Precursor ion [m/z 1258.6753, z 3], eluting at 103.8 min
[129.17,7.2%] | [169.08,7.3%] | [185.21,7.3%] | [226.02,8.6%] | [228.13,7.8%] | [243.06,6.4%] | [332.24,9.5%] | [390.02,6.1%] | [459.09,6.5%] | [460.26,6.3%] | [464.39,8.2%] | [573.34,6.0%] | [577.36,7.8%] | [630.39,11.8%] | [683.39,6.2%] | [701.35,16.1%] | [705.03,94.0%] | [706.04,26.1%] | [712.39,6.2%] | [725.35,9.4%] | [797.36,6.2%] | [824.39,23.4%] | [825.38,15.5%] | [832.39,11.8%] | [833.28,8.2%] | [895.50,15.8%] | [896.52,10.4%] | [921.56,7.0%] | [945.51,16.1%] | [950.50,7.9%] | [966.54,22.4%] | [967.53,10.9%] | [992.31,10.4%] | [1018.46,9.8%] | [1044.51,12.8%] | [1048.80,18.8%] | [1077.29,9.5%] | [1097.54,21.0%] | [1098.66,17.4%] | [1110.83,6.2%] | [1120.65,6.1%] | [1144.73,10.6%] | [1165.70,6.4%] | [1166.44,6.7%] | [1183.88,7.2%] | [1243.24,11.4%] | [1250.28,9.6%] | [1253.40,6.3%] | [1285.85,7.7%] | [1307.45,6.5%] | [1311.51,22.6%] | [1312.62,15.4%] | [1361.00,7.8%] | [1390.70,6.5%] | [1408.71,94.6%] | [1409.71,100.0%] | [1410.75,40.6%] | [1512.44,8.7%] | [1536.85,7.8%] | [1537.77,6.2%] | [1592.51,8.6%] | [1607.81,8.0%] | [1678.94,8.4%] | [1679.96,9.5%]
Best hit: IVRNELVAAMGEENQTLNLAAQPPAVVLMAGLQGAGK
Reliability: 0.99
Formula: C163H277N47O51S2 | Monoisotopic mass: 3772.9968 Da | Share of listed intensity explained: 64% | Cleavages seen: 17 of 36 | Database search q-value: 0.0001 | Residues whose order the peaks leave open: I1-L6, G11-N18, P23-V26, L32-Q33, G34-K37
Annotation:
y4 332.24
y6 573.34
y7 630.39
y8 701.35
y9 832.39
y10 945.51
y11 1044.51
y15 1408.71
y15^2 705.03
y16 1536.85
y17 1607.81
y18 1678.94
b6 725.35
b7 824.39
b8 895.50
b9 966.54
b10 1097.54
b18^2 992.31
b19^2 1048.80
b22^2 1183.88
y8-18 683.39
y15-18 1390.70
b31-18^2 1592.51
b7+i 825.38
b9+i 967.53
b10+i 1098.66
y15+i 1409.71
y16+i 1537.77
y18+i 1679.96

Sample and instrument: Digestion enzyme: trypsin. Instrument: Orbitrap Fusion; fragmentation: HCD. Fragment masses are of low resolution, good to about 0.5 m/z.